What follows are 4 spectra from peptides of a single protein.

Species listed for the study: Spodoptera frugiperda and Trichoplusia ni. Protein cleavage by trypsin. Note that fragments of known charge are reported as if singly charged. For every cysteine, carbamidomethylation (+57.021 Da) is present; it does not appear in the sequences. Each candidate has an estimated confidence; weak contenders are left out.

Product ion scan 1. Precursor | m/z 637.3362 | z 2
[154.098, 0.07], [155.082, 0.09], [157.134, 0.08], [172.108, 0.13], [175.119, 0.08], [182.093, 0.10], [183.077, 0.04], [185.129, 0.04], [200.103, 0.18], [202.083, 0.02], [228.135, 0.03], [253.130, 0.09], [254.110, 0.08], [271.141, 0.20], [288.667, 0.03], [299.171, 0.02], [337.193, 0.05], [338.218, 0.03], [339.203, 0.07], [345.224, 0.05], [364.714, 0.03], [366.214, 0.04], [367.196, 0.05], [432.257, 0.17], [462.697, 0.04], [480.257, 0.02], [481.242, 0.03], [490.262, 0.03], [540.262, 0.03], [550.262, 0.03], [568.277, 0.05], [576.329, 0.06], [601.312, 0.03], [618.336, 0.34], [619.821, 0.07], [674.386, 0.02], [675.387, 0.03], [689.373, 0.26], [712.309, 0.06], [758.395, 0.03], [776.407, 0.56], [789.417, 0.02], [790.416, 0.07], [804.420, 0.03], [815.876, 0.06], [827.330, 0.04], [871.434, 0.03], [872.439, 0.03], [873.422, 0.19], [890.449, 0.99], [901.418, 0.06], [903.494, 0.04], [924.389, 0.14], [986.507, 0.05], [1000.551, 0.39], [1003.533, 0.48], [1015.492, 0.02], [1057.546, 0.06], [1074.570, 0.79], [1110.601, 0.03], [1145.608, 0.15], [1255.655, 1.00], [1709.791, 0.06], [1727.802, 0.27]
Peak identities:
175.119  y1 +R
345.224  y3 +GL
432.257  y4 +S
618.336  y5 +W
689.373  y6 +A
776.407  y7 +S
890.449  y8 +N
1003.533  y9 +L
1074.570  y10 +A
1145.608  y11 +A
200.103  b2 +QA
271.141  b3 +A
601.312  y5-NH3
758.395  y7-H2O
872.439  y8-H2O
873.422  y8-NH3
986.507  y9-NH3
1057.546  y10-NH3
182.093  b2-H2O
183.077  b2-NH3
253.130  b3-H2O
254.110  b3-NH3
366.214  b4-H2O
367.196  b4-NH3
480.257  b5-H2O
481.242  b5-NH3
568.277  b6-NH3
172.108  a2
157.134  internal AL-CO
185.129  internal AL
202.083  internal NS
228.135  internal LN
299.171  internal ALN
Peptide call: QAALNSAWSGLR
Estimated confidence: very high, 99%
Could also be: none in contention

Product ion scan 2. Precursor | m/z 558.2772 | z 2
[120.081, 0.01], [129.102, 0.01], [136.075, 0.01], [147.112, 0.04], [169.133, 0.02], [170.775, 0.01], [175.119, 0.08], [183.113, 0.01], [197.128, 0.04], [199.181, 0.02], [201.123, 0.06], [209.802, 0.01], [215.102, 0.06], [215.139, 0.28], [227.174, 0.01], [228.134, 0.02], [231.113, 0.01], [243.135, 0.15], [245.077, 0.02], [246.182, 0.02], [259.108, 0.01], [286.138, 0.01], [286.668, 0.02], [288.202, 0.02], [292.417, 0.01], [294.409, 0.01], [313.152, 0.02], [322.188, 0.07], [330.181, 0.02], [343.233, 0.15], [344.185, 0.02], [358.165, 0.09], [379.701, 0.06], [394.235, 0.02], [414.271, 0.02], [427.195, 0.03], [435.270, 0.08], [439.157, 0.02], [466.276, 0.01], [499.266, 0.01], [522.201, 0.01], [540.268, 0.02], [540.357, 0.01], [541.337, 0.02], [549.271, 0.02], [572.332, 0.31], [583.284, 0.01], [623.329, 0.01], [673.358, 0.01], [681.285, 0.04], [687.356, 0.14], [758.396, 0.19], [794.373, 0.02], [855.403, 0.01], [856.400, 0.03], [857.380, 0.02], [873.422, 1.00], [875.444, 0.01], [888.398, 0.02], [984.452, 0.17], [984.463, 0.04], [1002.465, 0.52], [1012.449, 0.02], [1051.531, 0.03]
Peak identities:
175.119  y1 +R
322.188  y2 +F
435.270  y3 +L
572.332  y4 +H
286.668  y4^2
687.356  y5 +D
344.185  y5^2
758.396  y6 +A
379.701  y6^2
873.422  y7 +D
1002.465  y8 +E
243.135  b2 +LE
358.165  b3 +D
681.285  b6 +ADH
794.373  b7 +L
855.403  y7-H2O
856.400  y7-NH3
984.452  y8-H2O
215.139  a2
549.271  precursor-H2O^2
245.077  internal ED
439.157  internal DADH
120.081  imm(F)
Peptide call: LEDADHLFR
Estimated confidence: very high, 99%
Could also be: none in contention

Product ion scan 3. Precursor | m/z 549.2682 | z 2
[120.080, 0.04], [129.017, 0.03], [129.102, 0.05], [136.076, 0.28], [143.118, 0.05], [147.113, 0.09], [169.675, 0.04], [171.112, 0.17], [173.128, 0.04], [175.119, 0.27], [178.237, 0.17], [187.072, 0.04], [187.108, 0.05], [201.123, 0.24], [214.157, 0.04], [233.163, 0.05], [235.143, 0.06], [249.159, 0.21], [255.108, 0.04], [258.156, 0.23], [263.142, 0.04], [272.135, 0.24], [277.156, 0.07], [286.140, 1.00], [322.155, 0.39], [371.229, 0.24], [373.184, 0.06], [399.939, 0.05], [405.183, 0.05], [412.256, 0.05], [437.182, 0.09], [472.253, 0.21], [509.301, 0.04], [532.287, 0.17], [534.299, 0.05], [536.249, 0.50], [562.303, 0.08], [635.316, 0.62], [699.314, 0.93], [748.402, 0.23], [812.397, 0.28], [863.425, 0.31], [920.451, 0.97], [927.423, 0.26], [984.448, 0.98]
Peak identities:
175.119  y1 +R
322.155  y2 +M[Oxidation]
437.182  y3 +D
536.249  y4 +V
699.314  y5 +Y
812.397  y6 +L
927.423  y7 +D
984.448  y8 +G
171.112  b2 +IG
286.140  b3 +D
258.156  y2-CH4SO
373.184  y3-CH4SO
472.253  y4-CH4SO
635.316  y5-CH4SO
748.402  y6-CH4SO
863.425  y7-CH4SO
920.451  y8-CH4SO
143.118  a2
249.159  internal LY-CO
277.156  internal LY
136.076  imm(Y)
Peptide call: IGDLYVDM[Oxidation]R
Estimated confidence: very high, 99%
Could also be: none in contention

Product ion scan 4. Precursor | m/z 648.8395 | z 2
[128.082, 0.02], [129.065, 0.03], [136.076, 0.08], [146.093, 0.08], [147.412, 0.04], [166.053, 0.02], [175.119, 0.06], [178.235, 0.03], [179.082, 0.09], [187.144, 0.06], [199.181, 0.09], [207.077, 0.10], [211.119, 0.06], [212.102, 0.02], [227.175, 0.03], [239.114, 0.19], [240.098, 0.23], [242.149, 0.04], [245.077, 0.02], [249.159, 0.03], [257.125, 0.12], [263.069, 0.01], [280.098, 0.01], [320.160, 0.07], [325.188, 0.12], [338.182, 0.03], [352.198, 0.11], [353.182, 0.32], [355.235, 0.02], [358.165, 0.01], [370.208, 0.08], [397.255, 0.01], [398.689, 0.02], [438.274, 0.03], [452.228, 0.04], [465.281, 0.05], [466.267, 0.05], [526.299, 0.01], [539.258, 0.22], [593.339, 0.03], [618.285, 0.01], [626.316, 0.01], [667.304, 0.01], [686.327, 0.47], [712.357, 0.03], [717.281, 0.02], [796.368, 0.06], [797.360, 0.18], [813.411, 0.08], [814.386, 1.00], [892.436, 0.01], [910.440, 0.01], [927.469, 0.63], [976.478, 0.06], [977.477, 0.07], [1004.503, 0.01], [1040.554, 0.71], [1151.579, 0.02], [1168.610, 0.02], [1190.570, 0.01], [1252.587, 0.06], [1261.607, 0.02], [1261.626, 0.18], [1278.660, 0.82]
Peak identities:
175.119  y1 +R
338.182  y2 +Y
452.228  y3 +N
539.258  y4 +S
686.327  y5 +F
814.386  y6 +Q
927.469  y7 +I
1040.554  y8 +L
1168.610  y9 +Q
257.125  b2 +QQ
370.208  b3 +L
796.368  y6-H2O
797.360  y6-NH3
398.689  y6-H2O^2
910.440  y7-NH3
1151.579  y9-NH3
239.114  b2-H2O
240.098  b2-NH3
352.198  b3-H2O
353.182  b3-NH3
465.281  b4-H2O
466.267  b4-NH3
593.339  b5-H2O
199.181  internal LI-CO
227.175  internal LI
242.149  internal QL
355.235  internal QLI
136.076  imm(Y)
Peptide call: QQLIQFSNYR
Estimated confidence: very high, 99%
Could also be: none in contention

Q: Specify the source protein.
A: Spectrin beta chain (LOC113495669, A0A7E5VQ84, Trichoplusia ni).